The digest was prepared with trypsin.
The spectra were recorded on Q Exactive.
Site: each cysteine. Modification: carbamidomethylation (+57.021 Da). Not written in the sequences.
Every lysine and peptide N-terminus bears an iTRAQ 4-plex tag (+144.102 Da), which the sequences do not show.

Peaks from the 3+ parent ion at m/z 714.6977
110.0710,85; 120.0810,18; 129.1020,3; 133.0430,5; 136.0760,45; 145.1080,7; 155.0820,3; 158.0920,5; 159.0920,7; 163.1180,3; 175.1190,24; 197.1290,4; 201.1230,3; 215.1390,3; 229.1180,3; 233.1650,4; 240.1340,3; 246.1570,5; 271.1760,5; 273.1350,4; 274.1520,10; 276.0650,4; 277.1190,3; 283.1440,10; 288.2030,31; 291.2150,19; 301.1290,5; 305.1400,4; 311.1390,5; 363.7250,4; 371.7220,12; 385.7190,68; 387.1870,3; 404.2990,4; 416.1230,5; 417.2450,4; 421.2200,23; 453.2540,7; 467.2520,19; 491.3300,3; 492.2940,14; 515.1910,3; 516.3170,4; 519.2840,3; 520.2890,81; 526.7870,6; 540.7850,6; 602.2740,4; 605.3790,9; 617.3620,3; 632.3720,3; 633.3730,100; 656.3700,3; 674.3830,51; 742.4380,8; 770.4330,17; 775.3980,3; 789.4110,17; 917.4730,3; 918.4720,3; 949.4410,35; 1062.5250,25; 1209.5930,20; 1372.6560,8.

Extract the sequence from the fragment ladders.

Charge 3+ and m/z 714.6977 put the neutral mass of the precursor at 2141.071 Da.

y ladder from the C-terminus, baseline water + proton = 19.018:
y1 175.1190: +156.1012 = R
y2 288.2030: +113.0840 = L/I
y3 417.2450: +129.0420 = E
y4 516.3170: +99.0720 = V
y5 617.3620: +101.0450 = T
y6 674.3830: +57.0210 = G
y7 789.4110: +115.0280 = D
y8 949.4410: +160.0300 = C(+57.02)
y9 1062.5250: +113.0840 = L/I
y10 1209.5930: +147.0680 = F
y11 1372.6560: +163.0630 = Y
Step from the last y ion to MH+: 769.42 = a gap (residues unknown)

In the b series, reading runs from the N-terminus and begins at a proton (1.007):
b1 274.1520: +273.1447 = E with the terminal +144.10
b2 421.2200: +147.0680 = F
b3 520.2890: +99.0690 = V
b4 633.3730: +113.0840 = L/I
b5 770.4330: +137.0600 = H

The matched peptide is EFVLHYFLCDGTVEIR, calculated mass 2141.074 Da. Telling L from I takes more than these masses.

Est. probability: 99%
Ions assigned: {"H immonium": 110.07, "F immonium": 120.08, "C(cam) immonium": 133.04, "Y immonium": 136.08, "cleaved tag": 145.11, "y1-NH3": 158.09, "y1": 175.12, "int. TV": 201.12, "int. VE": 229.12, "a1": 246.16, "y2-NH3": 271.18, "int. HY-CO": 273.14, "b1": 274.15, "int. CD": 276.07, "int. YF-CO": 283.14, "y2": 288.20, "int. HY": 301.13, "int. YF": 311.14, "b5++": 385.72, "int. GTVE": 387.19, "y3": 417.25, "b2": 421.22, "b6++": 467.25, "a3": 492.29, "y4": 516.32, "b3": 520.29, "b7++": 540.79, "a4": 605.38, "y5": 617.36, "b4": 633.37, "y6-H2O": 656.37, "y6": 674.38, "a5": 742.44, "b5": 770.43, "y7": 789.41, "y8": 949.44, "y9": 1062.53, "y10": 1209.59, "y11": 1372.66}